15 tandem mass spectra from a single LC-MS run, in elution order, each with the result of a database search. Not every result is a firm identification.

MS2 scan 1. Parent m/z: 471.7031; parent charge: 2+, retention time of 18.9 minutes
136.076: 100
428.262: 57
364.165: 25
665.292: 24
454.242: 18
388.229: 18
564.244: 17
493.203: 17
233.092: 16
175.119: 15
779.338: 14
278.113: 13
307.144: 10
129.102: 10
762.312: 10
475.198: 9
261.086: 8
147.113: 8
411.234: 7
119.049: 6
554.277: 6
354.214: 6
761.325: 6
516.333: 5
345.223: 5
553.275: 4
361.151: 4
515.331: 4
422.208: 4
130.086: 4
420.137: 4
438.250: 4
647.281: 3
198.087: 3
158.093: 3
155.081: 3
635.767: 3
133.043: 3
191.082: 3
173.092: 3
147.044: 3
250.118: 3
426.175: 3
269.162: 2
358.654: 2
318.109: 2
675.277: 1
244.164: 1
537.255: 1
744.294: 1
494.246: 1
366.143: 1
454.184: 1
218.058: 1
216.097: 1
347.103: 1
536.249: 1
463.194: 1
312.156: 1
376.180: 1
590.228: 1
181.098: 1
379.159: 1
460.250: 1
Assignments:
mz,ion
147.113,y1 +K
307.144,y2 +C[Carbamidomethyl]
364.165,y3 +G
493.203,y4 +E
564.244,y5 +A
665.292,y6 +T
779.338,y7 +N
278.113,b2 +YN
379.159,b3 +T
129.102,y1-H2O
130.086,y1-NH3
475.198,y4-H2O
647.281,y6-H2O
761.325,y7-H2O
762.312,y7-NH3
261.086,b2-NH3
361.151,b3-H2O
250.118,a2
463.194,parent-NH3²⁺
155.081,int(TA-H2O)
173.092,int(TA)
198.087,int(NT-H2O)
216.097,int(NT)
218.058,int(GC[Carbamidomethyl])
347.103,int(EGC[Carbamidomethyl])
133.043,Imm-C(cam)
136.076,Imm-Y
Ranked matches:
1) YNTAEGC[Carbamidomethyl]K (confident)
Molecular formula: C38H59N11O15S | Error: +0.4 ppm

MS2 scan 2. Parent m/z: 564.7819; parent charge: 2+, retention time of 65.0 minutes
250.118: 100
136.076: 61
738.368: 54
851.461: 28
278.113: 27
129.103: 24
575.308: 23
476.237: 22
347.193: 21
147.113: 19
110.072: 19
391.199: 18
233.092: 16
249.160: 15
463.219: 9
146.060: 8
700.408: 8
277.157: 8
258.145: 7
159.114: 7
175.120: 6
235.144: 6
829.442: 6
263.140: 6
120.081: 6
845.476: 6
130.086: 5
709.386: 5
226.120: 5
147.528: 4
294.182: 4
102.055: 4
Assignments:
mz,ion
147.113,y1 +K
347.193,y3 +AE
476.237,y4 +E
575.308,y5 +V
738.368,y6 +Y
851.461,y7 +I
278.113,b2 +NY
391.199,b3 +I
129.103,y1-H2O
130.086,y1-NH3
258.145,y2-H2O
250.118,a2
235.144,int(YV-CO)
249.160,int(YI-CO)
263.140,int(YV)
277.157,int(YI)
463.219,int(YVEA)
102.055,Imm-E
136.076,Imm-Y
Ranked matches:
1) NYIYVEAEK (confident)
Molecular formula: C52H77N11O17 | Error: -0.6 ppm

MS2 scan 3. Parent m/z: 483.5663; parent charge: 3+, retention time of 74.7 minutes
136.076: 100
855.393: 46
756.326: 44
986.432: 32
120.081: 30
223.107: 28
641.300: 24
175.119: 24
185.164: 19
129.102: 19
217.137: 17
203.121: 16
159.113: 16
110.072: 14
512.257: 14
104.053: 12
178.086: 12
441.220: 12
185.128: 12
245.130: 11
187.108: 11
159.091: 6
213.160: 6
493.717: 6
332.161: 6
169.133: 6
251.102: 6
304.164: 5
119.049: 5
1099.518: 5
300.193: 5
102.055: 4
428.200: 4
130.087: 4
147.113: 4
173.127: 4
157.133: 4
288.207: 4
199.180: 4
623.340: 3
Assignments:
mz,ion
175.119,y1 +R
304.164,y2 +E
441.220,y3 +H
512.257,y4 +A
641.300,y5 +E
756.326,y6 +D
855.393,y7 +V
428.200,y7²⁺
986.432,y8 +M
493.717,y8²⁺
1099.518,y9 +I
251.102,b2 +YS
332.161,b3-H2O
223.107,a2
159.113,int(SV-CO)
185.164,int(VI-CO)
187.108,int(SV)
213.160,int(VI)
217.137,int(IM-CO)
245.130,int(IM)
300.193,int(SVI)
102.055,Imm-E
104.053,Imm-M
110.072,Imm-H
136.076,Imm-Y
Ranked matches:
1) YSVIMVDEAHER (confident)
Molecular formula: C62H97N17O21S | Error: +0.3 ppm

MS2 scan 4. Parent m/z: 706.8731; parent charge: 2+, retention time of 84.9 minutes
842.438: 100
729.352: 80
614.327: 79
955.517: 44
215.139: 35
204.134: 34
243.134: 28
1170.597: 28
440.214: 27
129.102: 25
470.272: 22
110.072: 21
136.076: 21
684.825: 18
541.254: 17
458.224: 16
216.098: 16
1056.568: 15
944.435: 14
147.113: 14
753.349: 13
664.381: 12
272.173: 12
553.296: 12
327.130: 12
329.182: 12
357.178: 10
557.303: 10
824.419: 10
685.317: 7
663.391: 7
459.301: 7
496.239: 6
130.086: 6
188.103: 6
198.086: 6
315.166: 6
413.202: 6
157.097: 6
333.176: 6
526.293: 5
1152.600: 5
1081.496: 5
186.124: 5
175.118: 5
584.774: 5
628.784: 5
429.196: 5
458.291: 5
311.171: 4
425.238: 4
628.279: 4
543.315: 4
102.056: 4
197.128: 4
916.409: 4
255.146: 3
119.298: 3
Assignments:
mz,ion
175.118,y1 +R
272.173,y2 +P
470.272,y4 +PT
557.303,y5 +S
614.327,y6 +G
729.352,y7 +D
842.438,y8 +L
955.517,y9 +L
1056.568,y10 +T
243.134,b2 +LE
357.178,b3 +N
458.224,b4 +T
255.146,y2-NH3
824.419,y8-H2O
1152.600,y11-H2O
440.214,b4-H2O
553.296,b5-H2O
215.139,a2
329.182,a3
188.103,int(NT-CO)
198.086,int(NT-H2O)
216.098,int(NT)
102.056,Imm-E
Ranked matches:
1) LENTLLDGSPTPR (confident)
Molecular formula: C60H101N17O22 | Error: +0.7 ppm

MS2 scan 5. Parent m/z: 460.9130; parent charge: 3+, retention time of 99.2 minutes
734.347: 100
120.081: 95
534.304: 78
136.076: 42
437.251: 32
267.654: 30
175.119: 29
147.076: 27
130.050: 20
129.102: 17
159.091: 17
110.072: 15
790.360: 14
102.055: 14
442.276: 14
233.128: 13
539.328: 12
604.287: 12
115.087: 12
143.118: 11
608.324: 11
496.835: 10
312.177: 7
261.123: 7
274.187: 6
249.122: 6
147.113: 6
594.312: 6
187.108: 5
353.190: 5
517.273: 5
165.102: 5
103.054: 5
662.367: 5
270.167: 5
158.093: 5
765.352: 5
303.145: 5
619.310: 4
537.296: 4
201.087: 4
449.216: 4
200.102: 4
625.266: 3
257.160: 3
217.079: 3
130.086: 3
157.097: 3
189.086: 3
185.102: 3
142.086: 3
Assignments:
mz,ion
175.119,y1 +R
274.187,y2 +V
437.251,y3 +Y
534.304,y4 +P
267.654,y4²⁺
449.216,b3 +YRE
734.347,b6 +LGD
158.093,y1-NH3
257.160,y2-NH3
517.273,y4-NH3
303.145,b2-NH3
233.128,int(PY-CO)
261.123,int(PY)
102.055,Imm-E
136.076,Imm-Y
Ranked matches:
1) YRELGDLPYVR (confident)
Molecular formula: C63H97N17O18 | Error: -1.9 ppm

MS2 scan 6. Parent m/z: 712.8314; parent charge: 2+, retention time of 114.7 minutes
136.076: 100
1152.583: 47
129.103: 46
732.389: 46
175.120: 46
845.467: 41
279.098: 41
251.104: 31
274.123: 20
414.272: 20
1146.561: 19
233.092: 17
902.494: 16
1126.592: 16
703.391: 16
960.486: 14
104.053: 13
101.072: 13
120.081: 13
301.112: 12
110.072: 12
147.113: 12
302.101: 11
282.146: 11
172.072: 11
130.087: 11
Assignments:
mz,ion
175.120,y1 +R
732.389,y6
845.467,y7 +I
960.486,y8 +D
1146.561,y10 +AD
279.098,b2 +YD
251.104,a2
136.076,Imm-Y
Ranked matches:
1) YDADDISEEVLR (fairly confident)
Molecular formula: C60H93N15O25 | Error: +1.1 ppm

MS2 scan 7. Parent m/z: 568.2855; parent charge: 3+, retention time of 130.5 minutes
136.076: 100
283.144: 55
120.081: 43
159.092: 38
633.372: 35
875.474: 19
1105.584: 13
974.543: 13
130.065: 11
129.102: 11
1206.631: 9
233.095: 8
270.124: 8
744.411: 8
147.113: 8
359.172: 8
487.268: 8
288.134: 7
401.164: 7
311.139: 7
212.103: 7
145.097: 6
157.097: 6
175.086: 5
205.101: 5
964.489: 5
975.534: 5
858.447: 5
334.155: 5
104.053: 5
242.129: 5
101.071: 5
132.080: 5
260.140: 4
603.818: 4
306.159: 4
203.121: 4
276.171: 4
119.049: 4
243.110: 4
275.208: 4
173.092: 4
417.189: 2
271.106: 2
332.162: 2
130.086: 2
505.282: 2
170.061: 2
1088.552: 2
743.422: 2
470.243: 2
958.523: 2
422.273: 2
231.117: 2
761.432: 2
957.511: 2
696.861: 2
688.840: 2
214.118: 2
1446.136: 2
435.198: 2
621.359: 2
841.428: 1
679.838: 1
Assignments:
mz,ion
147.113,y1 +K
275.208,y2 +K
422.273,y3 +F
633.372,y5 +PN
761.432,y6 +Q
875.474,y7 +N
974.543,y8 +V
1105.584,y9 +M
1206.631,y10 +T
603.818,y10²⁺
696.861,y11²⁺ +W
311.139,b2 +YF
129.102,y1-H2O
130.086,y1-NH3
744.411,y6-NH3
858.447,y7-NH3
957.511,y8-NH3
1088.552,y9-NH3
283.144,a2
203.121,int(MV-CO)
205.101,int(TM-CO)
212.103,int(PN)
214.118,int(VN)
231.117,int(MV)
233.095,int(TM)
243.110,int(NQ)
260.140,int(WT-CO)
270.124,int(WT-H2O)
276.171,int(FK)
288.134,int(WT)
306.159,int(FW-CO)
332.162,int(TMV)
334.155,int(FW)
359.172,int(PNF)
487.268,int(PNFK)
101.071,Imm-Q
104.053,Imm-M
120.081,Imm-F
136.076,Imm-Y
159.092,Imm-W
Ranked matches:
1) YFWTMVNQPNFKK (confident)
Molecular formula: C82H115N19O19S | Error: +0.5 ppm

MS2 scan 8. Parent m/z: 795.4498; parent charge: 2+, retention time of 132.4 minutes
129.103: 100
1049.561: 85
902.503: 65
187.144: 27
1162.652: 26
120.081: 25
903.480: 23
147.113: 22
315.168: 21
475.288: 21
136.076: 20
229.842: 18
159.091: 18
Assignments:
mz,ion
147.113,y1 +K
475.288,y4 +SQI
902.503,y8
1049.561,y9 +F
1162.652,y10 +I
315.168,b3 +KAD
129.103,y1-H2O
120.081,Imm-F
Ranked matches:
1) KADLIFGEIQSQIK (fairly confident)
Molecular formula: C72H120N18O22 | Error: +1.6 ppm

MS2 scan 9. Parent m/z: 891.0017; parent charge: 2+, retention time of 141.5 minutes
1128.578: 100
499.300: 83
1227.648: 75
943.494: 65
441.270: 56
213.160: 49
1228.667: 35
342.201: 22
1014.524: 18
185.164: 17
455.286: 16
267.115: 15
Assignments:
mz,ion
499.300,y5
943.494,y10
1014.524,y11 +A
1128.578,y12 +N
1227.648,y13 +V
213.160,b2 +VL
441.270,b4 +LD
185.164,a2
342.201,int(LLD)
455.286,int(LLDI)
Ranked matches:
1) VLLDIVNASANATPGLGR (fairly confident)
Molecular formula: C77H133N23O25 | Error: +2.6 ppm

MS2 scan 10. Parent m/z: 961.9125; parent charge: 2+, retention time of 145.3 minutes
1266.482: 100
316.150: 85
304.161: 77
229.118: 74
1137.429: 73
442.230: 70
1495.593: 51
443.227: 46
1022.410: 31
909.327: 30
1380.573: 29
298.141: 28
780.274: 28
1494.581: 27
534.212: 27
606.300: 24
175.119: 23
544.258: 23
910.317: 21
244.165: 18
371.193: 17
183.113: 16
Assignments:
mz,ion
175.119,y1 +R
304.161,y2 +E
534.212,y4 +DD
780.274,y6 +MD
909.327,y7 +E
1022.410,y8 +L
1137.429,y9 +D
1266.482,y10 +E
1494.581,y12 +DL
229.118,b2 +LD
316.150,b3 +S
544.258,b5 +LD
298.141,b3-H2O
Ranked matches:
1) LDSLDLEDLEMDDDER (confident)
Molecular formula: C77H123N19O36S | Error: +0.3 ppm

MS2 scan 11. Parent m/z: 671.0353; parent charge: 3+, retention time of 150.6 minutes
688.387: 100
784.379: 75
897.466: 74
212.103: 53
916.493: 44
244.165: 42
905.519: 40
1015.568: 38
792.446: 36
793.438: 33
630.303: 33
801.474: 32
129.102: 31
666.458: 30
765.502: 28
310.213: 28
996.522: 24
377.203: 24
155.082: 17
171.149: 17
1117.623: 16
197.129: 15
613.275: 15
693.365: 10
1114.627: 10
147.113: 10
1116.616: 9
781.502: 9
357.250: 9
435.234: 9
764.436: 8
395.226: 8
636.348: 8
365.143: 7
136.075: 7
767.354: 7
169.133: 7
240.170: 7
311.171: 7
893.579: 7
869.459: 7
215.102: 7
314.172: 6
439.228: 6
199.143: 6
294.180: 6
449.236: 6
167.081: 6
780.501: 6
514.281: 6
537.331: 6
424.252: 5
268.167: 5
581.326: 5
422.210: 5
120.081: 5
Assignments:
mz,ion
147.113,y1 +K
377.203,y3 +TE
688.387,y6 +PTL
801.474,y7 +L
916.493,y8 +D
1015.568,y9 +V
1114.627,y10 +V
630.303,b5
784.379,b7 +PG
897.466,b8 +I
449.236,b8²⁺
996.522,b9 +V
129.102,y1-H2O
613.275,b5-NH3
767.354,b7-NH3
155.082,int(PG)
171.149,int(VV-CO)
199.143,int(VV)
215.102,int(VD)
268.167,int(LPG)
314.172,int(VVD)
581.326,int(PGIVVD)
Ranked matches:
1) KNC[Carbamidomethyl]NLPGIVVDLPTLTEK (confident)
Molecular formula: C88H151N23O28S | Error: +1.0 ppm

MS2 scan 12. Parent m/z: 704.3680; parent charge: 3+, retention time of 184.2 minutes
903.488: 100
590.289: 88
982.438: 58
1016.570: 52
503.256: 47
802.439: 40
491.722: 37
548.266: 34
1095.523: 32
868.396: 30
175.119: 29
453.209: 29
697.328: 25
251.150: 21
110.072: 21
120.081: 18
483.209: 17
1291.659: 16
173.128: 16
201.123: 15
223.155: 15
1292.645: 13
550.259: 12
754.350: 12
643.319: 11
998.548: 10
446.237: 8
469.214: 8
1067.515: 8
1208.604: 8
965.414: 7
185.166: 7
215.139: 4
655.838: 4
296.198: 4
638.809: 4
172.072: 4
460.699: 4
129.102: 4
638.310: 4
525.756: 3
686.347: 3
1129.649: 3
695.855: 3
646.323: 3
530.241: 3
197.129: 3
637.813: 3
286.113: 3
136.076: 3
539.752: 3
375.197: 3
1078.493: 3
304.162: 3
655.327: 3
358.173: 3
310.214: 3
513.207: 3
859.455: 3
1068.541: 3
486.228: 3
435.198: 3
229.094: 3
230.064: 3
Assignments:
mz,ion
175.119,y1 +R
304.162,y2 +E
375.197,y3 +A
446.237,y4 +A
503.256,y5 +G
590.289,y6 +S
802.439,y8 +VI
903.488,y9 +T
1016.570,y10 +L
1129.649,y11 +L
251.150,b2 +HL
453.209,b4 +SD
550.259,b5 +P
697.328,b6 +F
754.350,b7 +G
868.396,b8 +N
982.438,b9 +N
491.722,b9²⁺
1095.523,b10 +L
548.266,b10²⁺
1208.604,b11 +L
655.327,b12²⁺ +T
358.173,y3-NH3
486.228,y5-NH3
686.347,y7-NH3
435.198,b4-H2O
965.414,b9-NH3
483.209,b9-NH3²⁺
1078.493,b10-NH3
539.752,b10-NH3²⁺
646.323,b12-H2O²⁺
695.855,b13-H2O²⁺
223.155,a2
172.072,int(GN)
173.128,int(LS-CO)
197.129,int(LT-H2O)
201.123,int(LS)
215.139,int(LT)
229.094,int(NN)
286.113,int(GNN)
643.319,int(PFGNNL)
110.072,Imm-H
120.081,Imm-F
Ranked matches:
1) HLSDPFGNNLLTVISGAAER (confident)
Molecular formula: C92H147N27O30 | Error: +0.7 ppm

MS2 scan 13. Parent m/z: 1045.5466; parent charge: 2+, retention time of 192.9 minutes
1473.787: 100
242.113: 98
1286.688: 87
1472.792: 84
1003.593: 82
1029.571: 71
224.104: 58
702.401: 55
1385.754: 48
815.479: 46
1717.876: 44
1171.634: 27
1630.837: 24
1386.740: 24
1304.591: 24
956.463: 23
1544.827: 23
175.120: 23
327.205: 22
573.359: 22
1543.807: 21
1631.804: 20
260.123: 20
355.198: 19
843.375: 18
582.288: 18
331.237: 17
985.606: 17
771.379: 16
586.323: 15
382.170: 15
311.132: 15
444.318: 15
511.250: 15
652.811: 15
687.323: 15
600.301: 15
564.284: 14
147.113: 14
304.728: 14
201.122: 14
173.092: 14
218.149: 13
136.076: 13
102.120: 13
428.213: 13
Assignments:
mz,ion
147.113,y1 +K
218.149,y2 +A
331.237,y3 +I
444.318,y4 +L
573.359,y5 +E
702.401,y6 +E
815.479,y7 +I
985.606,y9 +AV
1171.634,y11 +DA
586.323,y11²⁺
1286.688,y12 +D
1385.754,y13 +V
1472.792,y14 +S
1543.807,y15 +A
1630.837,y16 +S
1717.876,y17 +S
173.092,b2 +AT
260.123,b3 +S
201.122,y2-NH3
242.113,b3-H2O
355.198,b4-H2O
600.301,b7-H2O
687.323,b8-H2O
1473.787,y14 M+1
Ranked matches:
1) ATSLSSASVDDAAVIEELIAK (confident)
Molecular formula: C89H152N22O35 | Error: -0.2 ppm

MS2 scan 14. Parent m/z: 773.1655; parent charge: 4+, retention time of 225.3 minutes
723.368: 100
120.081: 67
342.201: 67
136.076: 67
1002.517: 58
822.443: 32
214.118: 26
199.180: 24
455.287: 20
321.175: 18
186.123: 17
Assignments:
mz,ion
321.175,y3 +SSK
723.368,y7
822.443,y8 +V
342.201,b3 +ILD
455.287,b4 +I
199.180,a2
186.123,int(GK)
136.076,Imm-Y
Ranked matches:
1) ILDILEGKPDLIIGNYTDGNLVASLMSSK (tentative)

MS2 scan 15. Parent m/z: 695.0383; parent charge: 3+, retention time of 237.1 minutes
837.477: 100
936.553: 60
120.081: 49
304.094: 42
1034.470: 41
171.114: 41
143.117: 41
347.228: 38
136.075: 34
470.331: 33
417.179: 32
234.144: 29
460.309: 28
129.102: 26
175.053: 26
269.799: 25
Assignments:
mz,ion
234.144,y2 +SK
347.228,y3 +I
460.309,y4 +L
837.477,y7 +YDV
936.553,y8 +V
171.114,b2 +VA
1034.470,b10
129.102,y1-H2O
143.117,a2
120.081,Imm-F
136.075,Imm-Y
Ranked matches:
1) VAAFSDTVNELVYDVLISK (fairly confident)
Molecular formula: C95H151N21O31 | Error: +2.2 ppm

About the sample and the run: Protease: trypsin. Mass spectrometer used: Q Exactive.